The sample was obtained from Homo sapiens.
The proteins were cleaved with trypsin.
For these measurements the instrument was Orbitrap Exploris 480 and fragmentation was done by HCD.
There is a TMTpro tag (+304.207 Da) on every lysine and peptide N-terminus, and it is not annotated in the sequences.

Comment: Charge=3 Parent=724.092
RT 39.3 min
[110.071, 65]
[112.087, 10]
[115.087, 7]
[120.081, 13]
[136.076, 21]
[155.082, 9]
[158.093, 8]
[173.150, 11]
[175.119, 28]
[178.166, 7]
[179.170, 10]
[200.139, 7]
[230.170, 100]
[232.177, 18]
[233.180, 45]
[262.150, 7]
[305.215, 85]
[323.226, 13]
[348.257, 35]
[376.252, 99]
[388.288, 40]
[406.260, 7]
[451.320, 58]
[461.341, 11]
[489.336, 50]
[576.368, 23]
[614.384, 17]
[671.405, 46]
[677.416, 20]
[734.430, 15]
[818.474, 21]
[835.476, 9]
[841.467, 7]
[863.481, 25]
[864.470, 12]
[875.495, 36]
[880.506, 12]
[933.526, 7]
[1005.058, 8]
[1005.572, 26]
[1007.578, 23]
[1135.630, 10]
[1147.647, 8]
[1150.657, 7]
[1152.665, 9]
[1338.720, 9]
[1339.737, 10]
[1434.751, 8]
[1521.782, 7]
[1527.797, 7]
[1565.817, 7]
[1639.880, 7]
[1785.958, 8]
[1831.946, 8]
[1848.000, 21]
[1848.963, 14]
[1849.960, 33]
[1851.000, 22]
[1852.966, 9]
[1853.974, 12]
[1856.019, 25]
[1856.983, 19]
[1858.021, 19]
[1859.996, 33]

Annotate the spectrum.
451.320 y1 +K, 614.384 y2 +Y, 671.405 y3 +G, 818.474 y4 +F, 875.495 y5 +G, 841.467 y10^2+, 376.252 b1 +A, 489.336 b2 +L, 576.368 b3 +S, 677.416 b4 +T, 863.481 b6 +GE, 348.257 a1, 461.341 a2, 120.081 Imm-F, 136.076 Imm-Y, 305.215 whole tag

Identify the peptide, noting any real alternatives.
ALSTGEKGFGYK
Confidence in the match: firm, 99%
Also possible: -

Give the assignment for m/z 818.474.
That peak, m/z 818.474, is y4: the last 4 residues (FGYK), charge 1+.